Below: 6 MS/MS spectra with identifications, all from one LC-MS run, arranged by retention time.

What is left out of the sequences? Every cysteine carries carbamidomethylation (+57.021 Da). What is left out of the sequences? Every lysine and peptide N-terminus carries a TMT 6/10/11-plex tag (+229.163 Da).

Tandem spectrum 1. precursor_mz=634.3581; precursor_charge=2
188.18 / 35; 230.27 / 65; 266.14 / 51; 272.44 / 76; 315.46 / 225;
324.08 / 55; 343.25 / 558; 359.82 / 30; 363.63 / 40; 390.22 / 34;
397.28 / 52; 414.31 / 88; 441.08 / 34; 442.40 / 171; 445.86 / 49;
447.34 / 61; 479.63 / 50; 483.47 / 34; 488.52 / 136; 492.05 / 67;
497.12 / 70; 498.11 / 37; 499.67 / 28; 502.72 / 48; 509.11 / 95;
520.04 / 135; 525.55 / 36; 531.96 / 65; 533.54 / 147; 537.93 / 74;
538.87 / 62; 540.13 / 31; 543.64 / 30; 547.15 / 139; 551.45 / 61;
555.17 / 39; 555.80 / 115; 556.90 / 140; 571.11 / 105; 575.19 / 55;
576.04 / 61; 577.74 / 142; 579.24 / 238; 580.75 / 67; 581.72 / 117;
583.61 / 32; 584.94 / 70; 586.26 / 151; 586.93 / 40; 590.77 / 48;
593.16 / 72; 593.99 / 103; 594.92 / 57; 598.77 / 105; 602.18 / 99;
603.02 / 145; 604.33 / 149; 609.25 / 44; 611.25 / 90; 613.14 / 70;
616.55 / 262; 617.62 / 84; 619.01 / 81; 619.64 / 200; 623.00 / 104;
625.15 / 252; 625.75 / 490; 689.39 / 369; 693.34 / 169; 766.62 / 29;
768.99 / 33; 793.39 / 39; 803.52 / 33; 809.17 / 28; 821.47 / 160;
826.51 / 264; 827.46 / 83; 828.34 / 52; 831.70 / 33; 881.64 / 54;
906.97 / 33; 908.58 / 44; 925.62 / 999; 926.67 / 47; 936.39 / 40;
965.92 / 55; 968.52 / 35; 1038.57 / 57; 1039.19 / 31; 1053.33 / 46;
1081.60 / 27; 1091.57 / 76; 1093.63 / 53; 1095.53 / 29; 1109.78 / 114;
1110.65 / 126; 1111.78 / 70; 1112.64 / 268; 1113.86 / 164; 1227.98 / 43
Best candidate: IVHNQSGQR 0.99
Chemical formula: C50[13C]4H91N18[15N]O16
Matched intensity: 40%
Residues whose order the peaks leave open: G7-Q8
Ion assignments: 315.46 [a1] | 343.25 [b1] | 414.31 [a2] | 442.40 [b2] | 447.34 [y4] | 551.45 [a3] | 575.19 [y5] | 579.24 [b3] | 625.75 [p-H2O++] | 689.39 [y6] | 693.34 [b4] | 803.52 [b5-H2O] | 821.47 [b5] | 826.51 [y7] | 827.46 [y7 isotope] | 908.58 [b6] | 925.62 [y8] | 926.67 [y8 isotope] | 1093.63 [b8]

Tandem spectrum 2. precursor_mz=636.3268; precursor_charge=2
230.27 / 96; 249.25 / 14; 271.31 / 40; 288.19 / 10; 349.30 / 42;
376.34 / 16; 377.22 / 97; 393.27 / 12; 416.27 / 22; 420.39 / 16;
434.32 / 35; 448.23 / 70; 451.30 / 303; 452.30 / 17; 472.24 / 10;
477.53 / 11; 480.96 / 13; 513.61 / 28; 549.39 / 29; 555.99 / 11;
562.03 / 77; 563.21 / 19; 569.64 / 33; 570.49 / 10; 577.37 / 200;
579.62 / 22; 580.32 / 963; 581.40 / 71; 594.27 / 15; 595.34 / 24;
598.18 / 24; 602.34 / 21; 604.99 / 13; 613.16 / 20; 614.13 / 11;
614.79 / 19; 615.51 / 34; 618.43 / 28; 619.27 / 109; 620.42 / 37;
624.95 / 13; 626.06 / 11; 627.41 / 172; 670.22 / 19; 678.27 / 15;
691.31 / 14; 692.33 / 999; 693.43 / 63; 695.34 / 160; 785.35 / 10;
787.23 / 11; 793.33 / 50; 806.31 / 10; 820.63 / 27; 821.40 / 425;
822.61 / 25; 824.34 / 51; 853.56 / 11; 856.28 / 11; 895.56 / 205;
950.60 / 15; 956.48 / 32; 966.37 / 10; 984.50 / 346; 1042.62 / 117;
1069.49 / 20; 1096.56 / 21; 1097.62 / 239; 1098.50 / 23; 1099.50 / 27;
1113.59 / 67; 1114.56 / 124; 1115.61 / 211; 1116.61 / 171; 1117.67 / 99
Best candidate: FAEDEYLR 0.99
Chemical formula: C55[13C]4H87N12[15N]O18
Matched intensity: 69%
Residues whose order the peaks leave open: none
Ion assignments: 349.30 [a1] | 377.22 [b1] | 434.32 [y3-NH3] | 451.30 [y3] | 452.30 [y3 isotope] | 549.39 [a3] | 577.37 [b3] | 580.32 [y4] | 581.40 [y4 isotope] | 627.41 [p-H2O++] | 692.33 [b4] | 693.43 [b4 isotope] | 695.34 [y5] | 821.40 [b5] | 824.34 [y6] | 895.56 [y7] | 956.48 [a6] | 984.50 [b6] | 1097.62 [b7] | 1098.50 [b7 isotope]

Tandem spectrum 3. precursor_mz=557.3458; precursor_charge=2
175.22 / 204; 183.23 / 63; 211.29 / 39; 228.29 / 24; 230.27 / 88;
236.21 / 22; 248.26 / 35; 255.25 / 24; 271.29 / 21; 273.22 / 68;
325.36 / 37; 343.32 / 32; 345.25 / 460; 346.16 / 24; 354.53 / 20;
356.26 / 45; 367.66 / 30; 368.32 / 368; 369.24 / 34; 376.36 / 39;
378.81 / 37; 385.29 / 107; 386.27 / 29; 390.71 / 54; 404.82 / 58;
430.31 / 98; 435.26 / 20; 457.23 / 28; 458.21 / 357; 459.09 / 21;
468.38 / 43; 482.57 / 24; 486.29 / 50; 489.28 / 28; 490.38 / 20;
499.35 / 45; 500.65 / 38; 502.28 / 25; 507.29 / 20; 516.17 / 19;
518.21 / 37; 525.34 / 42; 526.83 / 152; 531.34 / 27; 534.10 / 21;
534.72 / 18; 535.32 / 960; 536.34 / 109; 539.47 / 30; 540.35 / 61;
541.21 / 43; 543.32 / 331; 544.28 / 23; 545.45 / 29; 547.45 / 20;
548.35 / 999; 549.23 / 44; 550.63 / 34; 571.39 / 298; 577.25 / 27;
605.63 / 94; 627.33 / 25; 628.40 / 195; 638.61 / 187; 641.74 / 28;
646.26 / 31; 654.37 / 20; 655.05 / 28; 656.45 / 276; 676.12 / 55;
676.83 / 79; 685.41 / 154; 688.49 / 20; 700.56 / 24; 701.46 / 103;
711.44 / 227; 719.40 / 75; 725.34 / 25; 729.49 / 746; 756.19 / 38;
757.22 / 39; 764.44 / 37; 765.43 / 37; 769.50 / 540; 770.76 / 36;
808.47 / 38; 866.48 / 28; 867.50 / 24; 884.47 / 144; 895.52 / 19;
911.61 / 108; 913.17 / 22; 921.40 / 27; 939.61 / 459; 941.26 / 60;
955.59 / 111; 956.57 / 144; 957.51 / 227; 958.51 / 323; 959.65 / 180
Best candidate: DLIGTPLR 0.99
Chemical formula: C47[13C]4H89N12[15N]O14
Matched intensity: 52%
Residues whose order the peaks leave open: P6-L7
Ion assignments: 175.22 [y1] | 345.25 [b1] | 385.29 [y3] | 386.27 [y3 isotope] | 430.31 [a2] | 458.21 [b2] | 459.09 [b2 isotope] | 468.38 [y4-H2O] | 486.29 [y4] | 525.34 [y5-H2O] | 543.32 [y5] | 544.28 [y5 isotope] | 548.35 [p-H2O++] | 571.39 [b3] | 628.40 [b4] | 656.45 [y6] | 701.46 [a5] | 711.44 [b5-H2O] | 729.49 [b5] | 769.50 [y7] | 808.47 [b6-H2O] | 911.61 [a7] | 939.61 [b7]

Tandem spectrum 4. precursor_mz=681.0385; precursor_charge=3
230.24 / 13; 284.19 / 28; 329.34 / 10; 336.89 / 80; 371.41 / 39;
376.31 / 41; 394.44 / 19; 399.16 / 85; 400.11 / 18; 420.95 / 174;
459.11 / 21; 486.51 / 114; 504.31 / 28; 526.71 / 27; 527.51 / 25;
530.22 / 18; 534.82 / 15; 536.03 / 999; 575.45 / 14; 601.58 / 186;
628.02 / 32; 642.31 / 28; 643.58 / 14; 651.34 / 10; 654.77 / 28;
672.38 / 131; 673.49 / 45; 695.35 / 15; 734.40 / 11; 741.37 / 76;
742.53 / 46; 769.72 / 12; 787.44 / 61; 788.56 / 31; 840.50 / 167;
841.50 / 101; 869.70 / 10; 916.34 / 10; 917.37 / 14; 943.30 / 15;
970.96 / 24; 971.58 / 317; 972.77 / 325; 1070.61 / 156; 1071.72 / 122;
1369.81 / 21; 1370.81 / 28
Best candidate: VPTDVVMPGEDPAQK 0.99
Chemical formula: C84[13C]8H151N19[15N]2O28S
Matched intensity: 79%
Residues whose order the peaks leave open: V1-D4, P8-E10, P12-A13
Ion assignments: 336.89 [y4++] | 371.41 [b5++] | 376.31 [y1] | 420.95 [b6++] | 486.51 [b7++] | 504.31 [y2] | 536.03 [y8++] | 601.58 [y9++] | 628.02 [b10++] | 642.31 [b4] | 672.38 [y4] | 673.49 [y4 isotope] | 741.37 [b5] | 742.53 [b5 isotope] | 787.44 [y5] | 788.56 [y5 isotope] | 840.50 [b6] | 841.50 [b6 isotope] | 971.58 [b7] | 1070.61 [y8] | 1071.72 [y8 isotope] | 1369.81 [b11]

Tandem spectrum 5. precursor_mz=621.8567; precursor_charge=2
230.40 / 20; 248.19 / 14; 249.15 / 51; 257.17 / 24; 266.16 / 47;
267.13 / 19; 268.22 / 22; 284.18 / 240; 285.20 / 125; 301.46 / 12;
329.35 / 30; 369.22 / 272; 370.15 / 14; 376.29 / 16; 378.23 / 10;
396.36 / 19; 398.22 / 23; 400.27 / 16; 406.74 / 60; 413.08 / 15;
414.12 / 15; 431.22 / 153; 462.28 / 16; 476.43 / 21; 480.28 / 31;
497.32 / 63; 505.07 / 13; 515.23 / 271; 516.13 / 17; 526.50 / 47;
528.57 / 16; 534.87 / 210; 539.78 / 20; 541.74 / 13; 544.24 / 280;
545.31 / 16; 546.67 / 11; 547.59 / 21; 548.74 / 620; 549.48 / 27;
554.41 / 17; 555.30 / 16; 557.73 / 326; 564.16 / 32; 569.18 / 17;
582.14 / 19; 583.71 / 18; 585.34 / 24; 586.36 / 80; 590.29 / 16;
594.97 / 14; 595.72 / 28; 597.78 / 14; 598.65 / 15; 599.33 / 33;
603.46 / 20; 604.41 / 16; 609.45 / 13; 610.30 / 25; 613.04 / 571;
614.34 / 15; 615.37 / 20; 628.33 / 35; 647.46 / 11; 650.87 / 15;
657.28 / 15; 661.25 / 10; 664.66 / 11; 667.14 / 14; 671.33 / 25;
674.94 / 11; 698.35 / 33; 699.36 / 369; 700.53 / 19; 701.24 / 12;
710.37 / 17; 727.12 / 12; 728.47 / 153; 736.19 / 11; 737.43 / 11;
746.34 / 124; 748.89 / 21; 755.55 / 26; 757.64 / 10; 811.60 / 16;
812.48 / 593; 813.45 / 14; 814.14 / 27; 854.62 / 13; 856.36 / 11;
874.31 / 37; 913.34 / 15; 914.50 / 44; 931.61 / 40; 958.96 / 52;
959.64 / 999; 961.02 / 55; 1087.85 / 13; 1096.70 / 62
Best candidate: VADAILFHQ 0.99
Chemical formula: C55[13C]4H92N13[15N]O15
Matched intensity: 64%
Residues whose order the peaks leave open: A2-D3
Ion assignments: 266.16 [y2-H2O] | 284.18 [y2] | 431.22 [y3] | 497.32 [b3-H2O] | 515.23 [b3] | 516.13 [b3 isotope] | 544.24 [y4] | 545.31 [y4 isotope] | 548.74 [b8++] | 586.36 [b4] | 613.04 [p-H2O++] | 699.36 [b5] | 700.53 [b5 isotope] | 728.47 [y6] | 812.48 [b6] | 813.45 [b6 isotope] | 914.50 [y8] | 931.61 [a7] | 959.64 [b7] | 1096.70 [b8]

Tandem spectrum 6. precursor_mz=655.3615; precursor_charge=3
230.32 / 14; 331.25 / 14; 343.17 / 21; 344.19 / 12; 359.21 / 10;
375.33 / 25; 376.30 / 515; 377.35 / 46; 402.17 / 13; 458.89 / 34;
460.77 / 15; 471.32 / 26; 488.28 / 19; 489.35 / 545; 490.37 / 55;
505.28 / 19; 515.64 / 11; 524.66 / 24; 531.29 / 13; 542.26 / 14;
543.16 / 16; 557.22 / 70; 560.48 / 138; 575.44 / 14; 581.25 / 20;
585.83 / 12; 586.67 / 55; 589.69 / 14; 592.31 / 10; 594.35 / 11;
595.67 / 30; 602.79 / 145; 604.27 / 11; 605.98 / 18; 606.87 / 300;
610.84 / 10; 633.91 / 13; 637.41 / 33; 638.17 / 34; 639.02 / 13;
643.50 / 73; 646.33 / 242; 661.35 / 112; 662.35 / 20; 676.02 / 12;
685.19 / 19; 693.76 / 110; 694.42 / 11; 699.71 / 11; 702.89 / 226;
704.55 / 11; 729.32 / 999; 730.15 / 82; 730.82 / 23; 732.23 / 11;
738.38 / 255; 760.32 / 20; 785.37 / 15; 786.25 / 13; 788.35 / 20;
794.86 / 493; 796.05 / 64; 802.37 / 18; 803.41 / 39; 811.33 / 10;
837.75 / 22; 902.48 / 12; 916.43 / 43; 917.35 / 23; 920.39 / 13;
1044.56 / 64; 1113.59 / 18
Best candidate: NWDSALQCVTALK 0.99
Chemical formula: C81[13C]8H144N20[15N]2O25S
Matched intensity: 70%
Residues whose order the peaks leave open: N1-A5
Ion assignments: 376.30 [y1] | 377.35 [y1 isotope] | 458.89 [b6++] | 471.32 [y2-H2O] | 489.35 [y2] | 490.37 [y2 isotope] | 560.48 [y3] | 602.79 [b8++] | 661.35 [y4] | 662.35 [y4 isotope] | 693.76 [b10-H2O++] | 702.89 [b10++] | 729.32 [b11-H2O++] | 738.38 [b11++] | 794.86 [b12++] | 803.41 [b5] | 916.43 [b6] | 917.35 [b6 isotope] | 1044.56 [b7]

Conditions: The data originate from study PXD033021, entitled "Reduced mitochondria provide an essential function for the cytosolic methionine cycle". The sample was sourced from Paratrimastix pyriformis. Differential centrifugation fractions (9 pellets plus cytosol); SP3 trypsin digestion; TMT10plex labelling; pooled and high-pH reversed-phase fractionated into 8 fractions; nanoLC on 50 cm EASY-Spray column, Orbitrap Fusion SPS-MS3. Sample conditions: material: cells; tmt channels: differential centrifugation subcellular fractions (LOPIT). For digestion, trypsin was used. Acquisition: CID on Orbitrap Fusion. Fragment tolerance: 0.5 m/z.